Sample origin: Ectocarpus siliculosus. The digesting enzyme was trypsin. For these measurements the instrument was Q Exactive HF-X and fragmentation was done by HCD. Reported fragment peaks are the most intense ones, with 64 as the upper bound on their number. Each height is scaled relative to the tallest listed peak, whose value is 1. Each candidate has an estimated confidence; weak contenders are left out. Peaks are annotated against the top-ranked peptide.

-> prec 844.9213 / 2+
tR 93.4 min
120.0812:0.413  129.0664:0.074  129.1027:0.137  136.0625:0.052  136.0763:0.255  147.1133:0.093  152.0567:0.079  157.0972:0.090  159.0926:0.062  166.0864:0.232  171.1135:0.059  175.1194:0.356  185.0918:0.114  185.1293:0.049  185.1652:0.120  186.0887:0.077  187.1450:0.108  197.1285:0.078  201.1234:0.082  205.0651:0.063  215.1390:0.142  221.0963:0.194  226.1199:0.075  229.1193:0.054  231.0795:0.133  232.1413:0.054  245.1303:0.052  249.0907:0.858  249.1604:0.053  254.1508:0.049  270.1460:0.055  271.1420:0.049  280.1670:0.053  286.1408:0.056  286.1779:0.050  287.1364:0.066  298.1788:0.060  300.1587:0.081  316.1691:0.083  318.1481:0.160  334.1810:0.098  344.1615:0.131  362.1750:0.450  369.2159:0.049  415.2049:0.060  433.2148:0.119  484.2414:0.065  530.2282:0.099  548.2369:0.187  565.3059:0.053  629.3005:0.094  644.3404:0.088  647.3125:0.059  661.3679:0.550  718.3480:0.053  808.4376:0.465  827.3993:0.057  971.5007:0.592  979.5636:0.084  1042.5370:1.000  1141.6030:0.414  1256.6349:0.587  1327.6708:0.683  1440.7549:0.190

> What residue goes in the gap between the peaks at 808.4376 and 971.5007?
A difference of 163.0631 is observed; it matches tyrosine (Y), residue mass 163.0633.

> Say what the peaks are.
Imm-F = 120.0812, Imm-Y = 136.0763, int VA = 171.1135, y1 = 175.1194, b2-CH4SO = 185.0918, int LA = 185.1293, int TL-CO = 187.1450, int TL-H2O = 197.1285, int TL = 215.1390, a2 = 221.0963, b2-H2O = 231.0795, int FP = 245.1303, b2 = 249.0907, int ADV = 286.1408, int TLA = 286.1779, y2-NH3 = 287.1364, b3-CH4SO = 298.1788, int LAD = 300.1587, a3 = 334.1810, b3-H2O = 344.1615, b3 = 362.1750, b4-CH4SO = 369.2159, b4-H2O = 415.2049, b4 = 433.2148, b5-CH4SO = 484.2414, b5-H2O = 530.2282, b5 = 548.2369, b6-H2O = 629.3005, y5-NH3 = 644.3404, b6 = 647.3125, y5 = 661.3679, b7 = 718.3480, y6 = 808.4376, y7 = 971.5007, y8 = 1042.5370, y9 = 1141.6030, y10 = 1256.6349, y11 = 1327.6708, y12 = 1440.7549

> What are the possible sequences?
#1 M[+15.9949]TLADVAYFPFLER | confident, 99%

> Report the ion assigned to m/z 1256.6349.
At m/z 1256.6349 the ion is y10, which denotes the last 10 residues (DVAYFPFLER), charge 1+.